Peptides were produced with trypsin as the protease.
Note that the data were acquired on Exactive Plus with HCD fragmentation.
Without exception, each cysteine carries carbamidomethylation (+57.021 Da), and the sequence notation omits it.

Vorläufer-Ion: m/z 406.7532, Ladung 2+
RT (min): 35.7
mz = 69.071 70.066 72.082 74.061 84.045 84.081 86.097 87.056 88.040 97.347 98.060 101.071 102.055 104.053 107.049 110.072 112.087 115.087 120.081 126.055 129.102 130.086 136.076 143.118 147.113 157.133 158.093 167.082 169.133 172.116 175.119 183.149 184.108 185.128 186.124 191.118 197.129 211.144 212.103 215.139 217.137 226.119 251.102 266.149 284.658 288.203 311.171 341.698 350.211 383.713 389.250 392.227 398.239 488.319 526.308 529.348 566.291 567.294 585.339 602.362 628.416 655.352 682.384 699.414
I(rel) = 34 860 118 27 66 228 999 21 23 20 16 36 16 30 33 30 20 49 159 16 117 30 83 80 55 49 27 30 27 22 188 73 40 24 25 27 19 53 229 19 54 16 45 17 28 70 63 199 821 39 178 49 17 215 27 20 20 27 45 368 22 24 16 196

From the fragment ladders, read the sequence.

The precursor sits at m/z 406.7532 with charge 2+, so the neutral mass is 811.492 Da.

y ladder, starting at 19.018 for water plus a proton, read from the C-terminus:
y1 175.119: +156.101 = R
y2 288.203: +113.084 = L/I
y3 389.250: +101.047 = T
y4 488.319: +99.069 = V
y5 602.362: +114.043 = N
y6 699.414: +97.052 = P
From: last y ion; to: whole peptide (MH+); difference: 113.09 = L/I

Peptide match IPNVTIR; calc. mass 811.492 Da. Caveat: nothing in these steps tells L from I.

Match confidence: 99%
Peak annotations:
m/z 70.066: imm. P
m/z 72.082: imm. V
m/z 74.061: imm. T
m/z 86.097: imm. L/I
m/z 87.056: imm. N
m/z 112.087: imm. R-NH3
m/z 158.093: y(1)-NH3
m/z 175.119: y(1)
m/z 183.149: a(2)
m/z 184.108: PN-CO internal
m/z 197.129: TI-H2O internal
m/z 211.144: b(2)
m/z 212.103: PN internal
m/z 215.139: TI internal
m/z 288.203: y(2)
m/z 311.171: PNV internal
m/z 341.698: y(6)-NH3²⁺
m/z 350.211: y(6)²⁺
m/z 389.250: y(3)
m/z 398.239: precursor-NH3²⁺
m/z 488.319: y(4)
m/z 585.339: y(5)-NH3
m/z 602.362: y(5)
m/z 682.384: y(6)-NH3
m/z 699.414: y(6)